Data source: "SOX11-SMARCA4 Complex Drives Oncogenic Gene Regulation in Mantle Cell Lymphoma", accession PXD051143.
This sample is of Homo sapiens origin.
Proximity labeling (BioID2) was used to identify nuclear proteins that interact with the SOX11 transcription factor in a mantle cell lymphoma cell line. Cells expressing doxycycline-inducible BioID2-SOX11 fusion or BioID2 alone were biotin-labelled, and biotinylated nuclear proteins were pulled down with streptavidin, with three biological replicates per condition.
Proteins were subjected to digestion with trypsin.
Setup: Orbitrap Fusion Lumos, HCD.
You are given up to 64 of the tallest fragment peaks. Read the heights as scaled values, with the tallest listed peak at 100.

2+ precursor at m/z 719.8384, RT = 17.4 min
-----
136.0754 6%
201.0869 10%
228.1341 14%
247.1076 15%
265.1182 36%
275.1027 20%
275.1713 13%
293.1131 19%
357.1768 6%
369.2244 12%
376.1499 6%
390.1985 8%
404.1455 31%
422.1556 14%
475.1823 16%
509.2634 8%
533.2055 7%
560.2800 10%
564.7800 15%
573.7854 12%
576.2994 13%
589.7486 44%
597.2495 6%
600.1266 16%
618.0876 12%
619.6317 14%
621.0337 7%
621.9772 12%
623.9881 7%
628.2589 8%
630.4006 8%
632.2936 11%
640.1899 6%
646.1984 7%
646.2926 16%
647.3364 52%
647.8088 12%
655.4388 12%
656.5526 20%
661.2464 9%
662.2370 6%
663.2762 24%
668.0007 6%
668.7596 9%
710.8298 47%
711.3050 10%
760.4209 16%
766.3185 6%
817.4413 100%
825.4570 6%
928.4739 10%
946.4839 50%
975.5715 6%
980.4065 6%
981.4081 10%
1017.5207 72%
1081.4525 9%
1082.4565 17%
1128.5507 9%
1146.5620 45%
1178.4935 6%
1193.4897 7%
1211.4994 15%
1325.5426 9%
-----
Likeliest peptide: EYEAEGIAK(+58.01)DGAK [75%]
Explained peaks: y8 (817.4413), y10 (1017.5207), y6 (647.3364), y9 (946.4839), p-H2O^2+ (710.8298), y11 (1146.5620), a2 (265.1182), b3-H2O (404.1455), b2-H2O (275.1027), b2 (293.1131), b4-H2O (475.1823), y7 (760.4209), y11-H2O^2+ (564.7800), b3 (422.1556), y5 (576.2994), y3 (275.1713), y11^2+ (573.7854), y9-H2O (928.4739), int(EA) (201.0869), b6-H2O (661.2464), y11-H2O (1128.5507), y4 (390.1985), y10^2+ (509.2634), imm. Y (136.0754)